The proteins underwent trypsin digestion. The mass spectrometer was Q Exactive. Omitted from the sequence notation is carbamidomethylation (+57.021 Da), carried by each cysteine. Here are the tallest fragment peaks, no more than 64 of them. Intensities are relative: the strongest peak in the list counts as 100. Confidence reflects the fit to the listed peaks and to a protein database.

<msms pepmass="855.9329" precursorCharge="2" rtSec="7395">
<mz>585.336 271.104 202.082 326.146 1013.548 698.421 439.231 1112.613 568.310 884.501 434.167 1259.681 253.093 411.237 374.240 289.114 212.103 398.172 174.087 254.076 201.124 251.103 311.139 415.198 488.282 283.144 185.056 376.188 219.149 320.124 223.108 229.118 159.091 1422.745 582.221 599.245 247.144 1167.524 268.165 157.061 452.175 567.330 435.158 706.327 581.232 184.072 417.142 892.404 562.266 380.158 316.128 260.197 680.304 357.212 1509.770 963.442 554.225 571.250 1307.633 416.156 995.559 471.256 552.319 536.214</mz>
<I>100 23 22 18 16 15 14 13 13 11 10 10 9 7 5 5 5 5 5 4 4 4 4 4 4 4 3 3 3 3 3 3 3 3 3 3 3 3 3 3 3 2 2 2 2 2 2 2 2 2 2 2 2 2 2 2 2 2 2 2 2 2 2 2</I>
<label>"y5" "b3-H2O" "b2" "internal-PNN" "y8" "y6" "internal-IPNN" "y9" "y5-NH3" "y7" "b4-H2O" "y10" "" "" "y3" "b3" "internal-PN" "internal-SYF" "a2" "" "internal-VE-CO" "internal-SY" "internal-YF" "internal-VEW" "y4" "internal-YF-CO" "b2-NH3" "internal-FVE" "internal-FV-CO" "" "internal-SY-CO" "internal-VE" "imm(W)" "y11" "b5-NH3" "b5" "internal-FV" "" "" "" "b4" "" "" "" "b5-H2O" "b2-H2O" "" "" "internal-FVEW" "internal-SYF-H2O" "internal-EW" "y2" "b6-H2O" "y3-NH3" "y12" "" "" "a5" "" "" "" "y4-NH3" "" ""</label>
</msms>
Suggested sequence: NSSYFVEWIPNNIK
How sure: secure
Modified residues: none | Backbone bonds with an ion: 11 of 13 | Protein match: Tubulin beta chain (A1YZ12) | Observed mass: 1709.851 Da | Residues the ladder does not order: N1-S2, I13-K14